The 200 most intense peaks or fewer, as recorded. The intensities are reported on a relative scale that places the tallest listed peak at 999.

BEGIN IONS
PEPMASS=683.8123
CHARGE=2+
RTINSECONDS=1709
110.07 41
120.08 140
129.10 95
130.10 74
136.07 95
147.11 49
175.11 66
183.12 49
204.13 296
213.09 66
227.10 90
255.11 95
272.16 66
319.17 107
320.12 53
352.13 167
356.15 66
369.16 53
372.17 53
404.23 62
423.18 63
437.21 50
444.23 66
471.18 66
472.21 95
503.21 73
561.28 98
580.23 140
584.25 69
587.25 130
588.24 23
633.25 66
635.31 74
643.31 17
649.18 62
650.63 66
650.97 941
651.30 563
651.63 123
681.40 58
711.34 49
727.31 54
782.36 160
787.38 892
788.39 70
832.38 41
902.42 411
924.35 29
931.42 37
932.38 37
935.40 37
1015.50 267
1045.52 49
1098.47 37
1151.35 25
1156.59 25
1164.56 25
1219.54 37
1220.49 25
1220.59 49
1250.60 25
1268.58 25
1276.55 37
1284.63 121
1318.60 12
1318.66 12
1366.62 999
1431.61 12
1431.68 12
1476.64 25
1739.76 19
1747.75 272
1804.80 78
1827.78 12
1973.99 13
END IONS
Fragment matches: y1 = 147.11 | y2 = 204.13 | y5 = 561.28 | y7 = 787.38 | y8 = 902.42 | y9 = 1015.50 | y11 = 1219.54 | b3 = 352.13 | b8 = 935.40 | b11 = 1220.49 | parent = 1366.62 | int DPEE = 471.18 | imm(F) = 120.08 | y7 M+1 = 788.39
Call: FGM[Oxidation]LDPEEIDGK 0.99
Mass error: -1.6 ppm
Intensity explained: 41%
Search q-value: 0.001
Observed mass: 1365.610 Da
Order not fixed by the main ion series: G2-M3, P6-E7, I9-D10

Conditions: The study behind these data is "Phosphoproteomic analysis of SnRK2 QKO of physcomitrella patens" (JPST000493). The digestion used trypsin. The spectra were recorded on TripleTOF 5600.